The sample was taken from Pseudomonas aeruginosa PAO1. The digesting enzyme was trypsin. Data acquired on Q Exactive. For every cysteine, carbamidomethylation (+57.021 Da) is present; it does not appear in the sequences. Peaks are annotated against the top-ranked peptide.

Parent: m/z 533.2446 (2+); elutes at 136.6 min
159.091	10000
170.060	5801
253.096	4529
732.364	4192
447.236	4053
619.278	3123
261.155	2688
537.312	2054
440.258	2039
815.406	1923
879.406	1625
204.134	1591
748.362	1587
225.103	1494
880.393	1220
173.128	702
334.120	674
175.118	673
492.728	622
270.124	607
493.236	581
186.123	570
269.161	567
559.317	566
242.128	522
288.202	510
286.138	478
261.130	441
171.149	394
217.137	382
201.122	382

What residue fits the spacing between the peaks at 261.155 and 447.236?
Between the peaks lies a gap of 186.081, matching tryptophan (W), for which the residue mass is 186.079.

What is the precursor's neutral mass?
The neutral mass is 1064.475 Da, from (m/z − 1.00728) × 2.

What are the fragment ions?
y(2) +GK = 204.134, y(3) +G = 261.155, y(4) +W = 447.236, y(6) +GD = 619.278, y(7) +L = 732.364, y(8) +M(ox) = 879.406, b(2) +WM(ox) = 334.120, y(2)-H2O = 186.123, y(8)-CH4SO = 815.406, b(2)-CH4SO = 270.124, internal LGD = 286.138, imm(W) = 159.091

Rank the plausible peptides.
WM(ox)LGDWGGK
Assignment confidence: 99%

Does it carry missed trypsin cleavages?
None present.

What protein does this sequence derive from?
Porin B (oprB, Q51485), residues 41 to 49 (other genes whose proteins hold it: 1).